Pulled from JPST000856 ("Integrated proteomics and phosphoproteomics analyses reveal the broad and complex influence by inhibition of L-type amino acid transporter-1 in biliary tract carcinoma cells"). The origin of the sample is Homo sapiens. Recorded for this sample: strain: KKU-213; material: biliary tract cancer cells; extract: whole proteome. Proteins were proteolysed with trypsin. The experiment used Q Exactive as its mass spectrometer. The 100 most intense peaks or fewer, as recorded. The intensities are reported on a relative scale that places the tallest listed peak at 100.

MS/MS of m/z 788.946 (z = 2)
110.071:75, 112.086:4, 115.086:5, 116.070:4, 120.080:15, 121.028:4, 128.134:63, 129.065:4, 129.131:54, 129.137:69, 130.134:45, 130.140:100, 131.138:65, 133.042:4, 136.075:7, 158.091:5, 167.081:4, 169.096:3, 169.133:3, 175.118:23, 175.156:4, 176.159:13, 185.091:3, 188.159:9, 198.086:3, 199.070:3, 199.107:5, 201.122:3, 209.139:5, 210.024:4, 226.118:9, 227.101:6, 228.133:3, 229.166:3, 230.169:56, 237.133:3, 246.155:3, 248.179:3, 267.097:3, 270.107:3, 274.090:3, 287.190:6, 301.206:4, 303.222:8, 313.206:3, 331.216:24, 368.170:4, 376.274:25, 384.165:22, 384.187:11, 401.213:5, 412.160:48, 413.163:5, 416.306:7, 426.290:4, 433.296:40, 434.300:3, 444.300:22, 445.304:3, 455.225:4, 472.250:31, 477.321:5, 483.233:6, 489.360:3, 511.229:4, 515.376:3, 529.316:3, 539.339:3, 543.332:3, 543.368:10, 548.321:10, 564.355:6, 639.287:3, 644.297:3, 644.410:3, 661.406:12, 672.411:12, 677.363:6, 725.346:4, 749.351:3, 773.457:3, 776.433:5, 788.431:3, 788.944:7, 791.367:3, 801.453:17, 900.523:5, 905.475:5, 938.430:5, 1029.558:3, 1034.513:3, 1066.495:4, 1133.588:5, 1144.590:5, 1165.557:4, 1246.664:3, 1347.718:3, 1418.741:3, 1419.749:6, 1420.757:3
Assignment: (+229.16)-TIVEEVQ(+0.98)DGK(+229.16)
Match confidence: 0.99
Also possible: none found
Protein match: Keratin, type I cytoskeletal 17 (KRT17, Q04695)
Observed mass: 1575.877 Da
Stretches of unproven order: none
What each peak is: 128.134 = reporter, 129.131 = reporter, 129.137 = reporter, 130.134 = reporter, 130.140 = reporter, 131.138 = reporter, 230.169 = whole tag, 303.222 = a1+, 331.216 = b1+, 376.274 = y1+, 416.306 = a2+, 426.290 = b2-H2O+, 433.296 = y2+, 434.300 = y2+ isotope, 444.300 = b2+, 445.304 = b2+ isotope, 515.376 = a3+, 543.368 = b3+, 548.321 = y3+, 672.411 = b4+, 677.363 = y4+, 773.457 = a5+, 776.433 = y5+, 788.944 = precursor++, 801.453 = b5+, 900.523 = b6+, 905.475 = y6+, 1029.558 = b7+, 1034.513 = y7+, 1133.588 = y8+, 1144.590 = b8+, 1246.664 = y9+